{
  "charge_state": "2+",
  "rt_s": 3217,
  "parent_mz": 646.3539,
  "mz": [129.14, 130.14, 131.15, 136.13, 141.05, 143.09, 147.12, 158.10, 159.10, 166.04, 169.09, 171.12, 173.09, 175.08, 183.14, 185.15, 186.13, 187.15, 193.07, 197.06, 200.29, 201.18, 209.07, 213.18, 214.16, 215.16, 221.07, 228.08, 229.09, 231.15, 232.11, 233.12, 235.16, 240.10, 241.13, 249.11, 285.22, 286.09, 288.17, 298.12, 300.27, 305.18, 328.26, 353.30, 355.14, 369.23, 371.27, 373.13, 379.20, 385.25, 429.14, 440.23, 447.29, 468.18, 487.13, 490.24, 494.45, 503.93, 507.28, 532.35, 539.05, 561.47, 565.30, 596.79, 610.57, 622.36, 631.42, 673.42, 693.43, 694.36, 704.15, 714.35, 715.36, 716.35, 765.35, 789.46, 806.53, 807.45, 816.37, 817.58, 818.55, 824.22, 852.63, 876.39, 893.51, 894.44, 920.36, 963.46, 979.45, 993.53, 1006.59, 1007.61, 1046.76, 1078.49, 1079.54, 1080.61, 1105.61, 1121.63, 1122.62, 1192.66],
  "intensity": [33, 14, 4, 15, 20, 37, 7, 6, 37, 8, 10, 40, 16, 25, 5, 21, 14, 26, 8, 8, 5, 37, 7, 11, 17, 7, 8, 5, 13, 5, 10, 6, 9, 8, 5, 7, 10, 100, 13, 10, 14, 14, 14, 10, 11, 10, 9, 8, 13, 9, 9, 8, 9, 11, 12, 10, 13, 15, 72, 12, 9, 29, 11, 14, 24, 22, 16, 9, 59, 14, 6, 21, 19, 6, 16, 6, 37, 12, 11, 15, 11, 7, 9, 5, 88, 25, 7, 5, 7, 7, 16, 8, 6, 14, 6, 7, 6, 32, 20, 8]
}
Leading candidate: VADLSLADFGRK
Reliability: 99%
Molecular formula: C57H94N16O18; Calculated mass: 1290.6932 Da; Precursor mass error: +0.0 ppm; Matched intensity: 46%; Bond coverage: 9 of 11; Observed mass: 1290.693 Da; Order not fixed by the main ion series: F9-R11
Annotated peaks: 286.09 -> b3, 893.51 -> y8, 507.28 -> y4, 693.43 -> y6, 171.12 -> b2, 806.53 -> y7, 143.09 -> a2, 129.14 -> y1-H2O, 1121.63 -> y10, 561.47 -> y10 2+, 894.44 -> y8 iso1, 622.36 -> y5, 1122.62 -> y10 iso1, 1006.59 -> y9, 503.93 -> y9 2+, 694.36 -> y6 iso1, 807.45 -> y7 iso1, 468.18 -> b5-H2O, 285.22 -> y2-H2O, 371.27 -> a4, 447.29 -> y8 2+, 1192.66 -> y11, 1007.61 -> y9 iso1, 147.12 -> y1, 789.46 -> y7-NH3, 876.39 -> y8-NH3

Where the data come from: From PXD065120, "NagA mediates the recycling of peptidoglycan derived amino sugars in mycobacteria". Species of origin: Mycolicibacterium smegmatis. The digestion used trypsin. The data come from Orbitrap Fusion. Expect fragment mass errors of up to 0.5 m/z.